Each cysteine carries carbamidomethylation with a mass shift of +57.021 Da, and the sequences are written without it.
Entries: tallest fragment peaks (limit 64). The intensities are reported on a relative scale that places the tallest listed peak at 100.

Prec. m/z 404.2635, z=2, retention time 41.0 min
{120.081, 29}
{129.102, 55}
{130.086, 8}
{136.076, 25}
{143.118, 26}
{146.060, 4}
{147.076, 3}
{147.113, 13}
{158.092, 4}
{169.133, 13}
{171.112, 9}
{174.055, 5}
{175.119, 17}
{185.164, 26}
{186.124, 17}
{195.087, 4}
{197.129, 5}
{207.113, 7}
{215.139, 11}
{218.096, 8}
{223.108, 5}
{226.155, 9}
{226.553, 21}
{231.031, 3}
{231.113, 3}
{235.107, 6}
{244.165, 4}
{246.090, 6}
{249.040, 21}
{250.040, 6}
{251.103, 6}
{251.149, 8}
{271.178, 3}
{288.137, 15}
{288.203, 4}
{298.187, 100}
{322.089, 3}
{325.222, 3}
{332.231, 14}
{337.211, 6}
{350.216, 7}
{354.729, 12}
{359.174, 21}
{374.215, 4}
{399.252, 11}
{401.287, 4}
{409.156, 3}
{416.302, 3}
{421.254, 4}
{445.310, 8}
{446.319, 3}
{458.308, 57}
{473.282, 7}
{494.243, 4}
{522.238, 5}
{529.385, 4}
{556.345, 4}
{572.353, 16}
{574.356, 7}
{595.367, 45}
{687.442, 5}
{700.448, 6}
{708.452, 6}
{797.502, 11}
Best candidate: VLHGLLR (confident)
Modified residues: none
Mass error: -0.3 ppm
Share of listed intensity explained: 37%
Backbone bonds with an ion: 6 of 6
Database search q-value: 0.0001
Protein match: Threonine--tRNA ligase (thrS, H9UC13)
Organism: Fervidobacterium pennivorans
Labelled peaks: 175.12 y1 | 288.20 y2 | 401.29 y3 | 458.31 y4 | 595.37 y5 | 298.19 y5 2+ | 708.45 y6 | 354.73 y6 2+ | 350.22 b3 | 158.09 y1-NH3 | 271.18 y2-NH3 | 185.16 a2 | 421.25 internal LHGL

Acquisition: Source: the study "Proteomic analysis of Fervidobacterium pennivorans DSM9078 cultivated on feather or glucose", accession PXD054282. The origin of the sample is Fervidobacterium pennivorans DSM 9078. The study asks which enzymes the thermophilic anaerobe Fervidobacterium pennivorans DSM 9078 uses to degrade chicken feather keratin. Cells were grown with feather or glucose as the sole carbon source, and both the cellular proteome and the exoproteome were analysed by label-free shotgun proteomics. Sample conditions: strain: DSM 9078; genome: CP003260. The proteins had been digested by trypsin. The instrument was Orbitrap Exploris 480.